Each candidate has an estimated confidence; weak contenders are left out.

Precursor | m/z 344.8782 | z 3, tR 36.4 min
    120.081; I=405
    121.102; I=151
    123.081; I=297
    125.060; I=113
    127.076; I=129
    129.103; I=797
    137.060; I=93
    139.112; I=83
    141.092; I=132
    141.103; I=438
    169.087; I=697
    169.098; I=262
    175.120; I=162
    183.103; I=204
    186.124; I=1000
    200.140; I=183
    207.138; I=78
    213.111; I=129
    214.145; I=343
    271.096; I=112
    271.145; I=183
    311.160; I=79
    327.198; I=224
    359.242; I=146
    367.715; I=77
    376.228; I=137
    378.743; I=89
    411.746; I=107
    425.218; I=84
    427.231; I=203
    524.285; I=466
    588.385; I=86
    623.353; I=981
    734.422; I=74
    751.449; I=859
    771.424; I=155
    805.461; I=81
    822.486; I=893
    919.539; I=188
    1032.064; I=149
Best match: IPAKVVRSY, probability 99%
Modifications: none; Formula: C48H81N13O12; Monoisotopic mass: 1031.6128 Da; Bond coverage: 6 of 8; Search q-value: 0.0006; Protein match: C-C motif chemokine 21 (CCL21, O00585); Protein positions: 40-48; Species: Homo sapiens
Peak assignments:
m/z 425.218: y3
m/z 213.111: y3++
m/z 524.285: y4
m/z 623.353: y5
m/z 751.449: y6
m/z 376.228: y6++
m/z 822.486: y7
m/z 411.746: y7++
m/z 919.539: y8
m/z 734.422: y6-NH3
m/z 367.715: y6-NH3++
m/z 805.461: y7-NH3

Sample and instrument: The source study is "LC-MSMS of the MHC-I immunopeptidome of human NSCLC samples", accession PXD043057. Source organism: Homo sapiens. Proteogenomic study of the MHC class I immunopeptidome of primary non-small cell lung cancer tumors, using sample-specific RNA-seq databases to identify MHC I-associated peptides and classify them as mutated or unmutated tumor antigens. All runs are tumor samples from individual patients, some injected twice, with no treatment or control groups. Prep note: protease digestion skipped. The instrument used was orbitrap.